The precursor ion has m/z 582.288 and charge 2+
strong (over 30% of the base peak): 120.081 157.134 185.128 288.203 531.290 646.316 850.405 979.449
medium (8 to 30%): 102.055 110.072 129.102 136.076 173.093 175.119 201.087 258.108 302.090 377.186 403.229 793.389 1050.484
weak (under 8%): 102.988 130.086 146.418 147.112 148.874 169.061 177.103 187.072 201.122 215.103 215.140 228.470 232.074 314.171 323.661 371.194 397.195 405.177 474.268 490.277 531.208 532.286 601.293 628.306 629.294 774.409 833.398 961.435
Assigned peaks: 646.32 [y6]; 288.20 [y2]; 185.13 [b2]; 850.41 [y8]; 157.13 [a2]; 531.29 [y5]; 979.45 [y9]; 120.08 [imm. F]; 175.12 [y1]; 793.39 [y7]; 201.09 [int. AE]; 1050.48 [y10]; 102.06 [imm. E]; 258.11 [int. AEG]; 403.23 [y3]; 173.09 [int. AE-CO]; 314.17 [b3]; 961.44 [y9-H2O]; 187.07 [int. EG]; 474.27 [y4]; 397.20 [y7^2+]; 628.31 [y6-H2O]; 371.19 [b4]; 629.29 [y6-NH3]; 405.18 [int. AEGF]; 169.06 [int. EG-H2O]; 323.66 [y6^2+]
Proposed peptides:
- LAEGFN[Deamidated]GADLR 0.99
PTMs: deamidation on N6; Elemental formula: C50H78N14O18; Intensity explained: 83%; Bond coverage: 10 of 10; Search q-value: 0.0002

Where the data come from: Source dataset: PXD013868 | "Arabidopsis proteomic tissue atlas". Origin (species): Arabidopsis thaliana. Conditions of this sample: strain: Columbia-0; genotype: wild type. enzyme=trypsin. Fragmentation by HCD; spectra measured on Q Exactive HF.